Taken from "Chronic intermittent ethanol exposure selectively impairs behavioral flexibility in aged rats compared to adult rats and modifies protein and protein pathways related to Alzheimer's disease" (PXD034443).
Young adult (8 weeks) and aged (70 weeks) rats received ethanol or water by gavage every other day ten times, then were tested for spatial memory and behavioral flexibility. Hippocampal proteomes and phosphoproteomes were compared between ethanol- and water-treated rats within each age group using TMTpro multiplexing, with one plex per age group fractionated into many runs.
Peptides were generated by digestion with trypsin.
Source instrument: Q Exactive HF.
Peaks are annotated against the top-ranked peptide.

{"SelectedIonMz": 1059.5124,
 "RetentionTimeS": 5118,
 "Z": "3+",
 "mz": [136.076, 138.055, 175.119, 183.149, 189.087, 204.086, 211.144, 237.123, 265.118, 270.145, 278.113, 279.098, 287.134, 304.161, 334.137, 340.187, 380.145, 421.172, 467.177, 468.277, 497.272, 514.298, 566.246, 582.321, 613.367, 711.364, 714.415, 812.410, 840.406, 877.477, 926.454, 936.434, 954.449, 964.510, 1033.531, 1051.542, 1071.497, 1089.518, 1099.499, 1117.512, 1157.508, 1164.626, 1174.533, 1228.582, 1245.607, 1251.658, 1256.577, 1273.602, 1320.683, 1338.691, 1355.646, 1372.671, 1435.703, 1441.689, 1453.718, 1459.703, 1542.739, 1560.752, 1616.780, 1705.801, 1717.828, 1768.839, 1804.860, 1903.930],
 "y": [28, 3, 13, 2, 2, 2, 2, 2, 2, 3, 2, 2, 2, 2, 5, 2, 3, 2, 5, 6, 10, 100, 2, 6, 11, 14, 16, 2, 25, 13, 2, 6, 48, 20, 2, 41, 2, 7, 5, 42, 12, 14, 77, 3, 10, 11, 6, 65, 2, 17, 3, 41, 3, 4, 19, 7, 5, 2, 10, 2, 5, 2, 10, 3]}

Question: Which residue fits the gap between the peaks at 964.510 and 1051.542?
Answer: gap=87.032; residue=serine (S); residue mass=87.032

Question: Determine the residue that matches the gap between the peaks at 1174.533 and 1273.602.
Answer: Delta = 99.069; match: valine (V) (residue mass 99.068).

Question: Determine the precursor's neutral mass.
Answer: With 1.00728 as the proton mass, (m/z − 1.00728) × 3 = 3175.515 Da.

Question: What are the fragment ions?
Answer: [(175.119, "y1"), (304.161, "y2"), (514.298, "y4"), (613.367, "y5"), (714.415, "y6"), (877.477, "y7"), (964.510, "y8"), (1051.542, "y9"), (1164.626, "y10"), (1251.658, "y11"), (1338.691, "y12"), (1453.718, "y13"), (1616.780, "y14"), (1717.828, "y15"), (1804.860, "y16"), (1903.930, "y17"), (468.277, "b1"), (582.321, "b2"), (711.364, "b3"), (840.406, "b4"), (954.449, "b5"), (1117.512, "b6"), (1174.533, "b7"), (1273.602, "b8"), (1372.671, "b9"), (1459.703, "b10"), (1560.752, "b11"), (287.134, "y2-17"), (497.272, "y4-17"), (1033.531, "y9-18"), (1320.683, "y12-18"), (1435.703, "y13-18"), (936.434, "b5-18"), (1099.499, "b6-18"), (1157.508, "b7-17"), (1256.577, "b8-17"), (1355.646, "b9-17"), (1441.689, "b10-18"), (1542.739, "b11-18"), (1705.801, "b12-18"), (812.410, "a4"), (926.454, "a5"), (1089.518, "a6"), (1245.607, "a8"), (183.149, "internal PL-28"), (189.087, "internal ST"), (211.144, "internal PL"), (237.123, "internal TY-28"), (265.118, "internal TY"), (278.113, "internal NY"), (279.098, "internal YD"), (340.187, "internal PLE"), (380.145, "internal TYD"), (467.177, "internal STYD"), (136.076, "Y immonium")]

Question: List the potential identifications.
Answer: [+304.2071]-YNEENYGVVSTYDSSLSSYTVPLER - very high, 99%

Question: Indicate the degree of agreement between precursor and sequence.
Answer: The deviation from the calculated m/z of 1059.5125 is -0.1 ppm.

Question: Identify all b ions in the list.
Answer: b1, b2, b3, b4, b5, b6, b7, b8, b9, b10 and b11.

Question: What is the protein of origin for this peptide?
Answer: Ataxin 2 (Atxn2, A0A8I5ZRB2), residues 505 to 529.

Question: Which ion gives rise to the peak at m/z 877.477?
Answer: m/z 877.477 corresponds to y7, i.e. the last 7 residues (YTVPLER), charge 1+.